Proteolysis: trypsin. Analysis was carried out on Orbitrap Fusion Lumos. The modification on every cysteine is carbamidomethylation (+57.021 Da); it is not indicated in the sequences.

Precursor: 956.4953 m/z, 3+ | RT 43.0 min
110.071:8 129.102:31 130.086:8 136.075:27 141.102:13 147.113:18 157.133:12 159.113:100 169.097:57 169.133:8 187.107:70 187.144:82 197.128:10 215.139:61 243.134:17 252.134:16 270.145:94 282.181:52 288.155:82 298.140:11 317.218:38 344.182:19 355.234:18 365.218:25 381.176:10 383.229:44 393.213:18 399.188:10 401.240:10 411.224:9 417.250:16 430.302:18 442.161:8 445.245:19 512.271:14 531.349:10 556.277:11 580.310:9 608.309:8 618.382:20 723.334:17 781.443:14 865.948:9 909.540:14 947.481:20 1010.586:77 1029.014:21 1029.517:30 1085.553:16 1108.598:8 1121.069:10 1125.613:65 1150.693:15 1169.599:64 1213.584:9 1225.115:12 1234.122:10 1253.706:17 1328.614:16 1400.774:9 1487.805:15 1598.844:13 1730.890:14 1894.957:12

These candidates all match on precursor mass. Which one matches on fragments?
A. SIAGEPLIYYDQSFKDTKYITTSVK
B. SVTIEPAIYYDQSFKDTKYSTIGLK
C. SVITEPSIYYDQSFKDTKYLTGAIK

SVTIEPAIYYDQSFKDTKYSTIGLK, option B. Matches among the b and y ions: 3 for A, 24 for B and 7 for C.

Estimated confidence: 0.99
Fragment annotation:
  129.102 y1-H2O
  130.086 y1-NH3
  136.075 Imm-Y
  147.113 y1
  159.113 y3++
  169.097 b2-H2O
  187.107 b2
  187.144 int. TI-CO
  197.128 int. TI-H2O
  215.139 int. TI
  243.134 int. IE
  270.145 b3-H2O
  282.181 int. PAI
  288.155 b3
  298.140 int. EPA
  317.218 y3
  344.182 int. TIE
  383.229 b4-H2O
  393.213 int. TKY
  401.240 b4
  411.224 int. IEPA
  430.302 y4
  442.161 int. YYD
  445.245 int. PAIY
  512.271 b5-H2O
  531.349 y5
  608.309 int. PAIYY
  618.382 y6
  723.334 int. PAIYYD
  781.443 y7
  865.948 y15++
  909.540 y8
  947.481 y16++
  1010.586 y9
  1029.014 y17++
  1029.517 y17++ M+1
  1085.553 y18++
  1121.069 y19++
  1125.613 y10
  1169.599 y20++
  1225.115 y21-H2O++
  1234.122 y21++
  1253.706 y11
  1400.774 y12
  1487.805 y13
  1598.844 y14-NH3
  1730.890 y15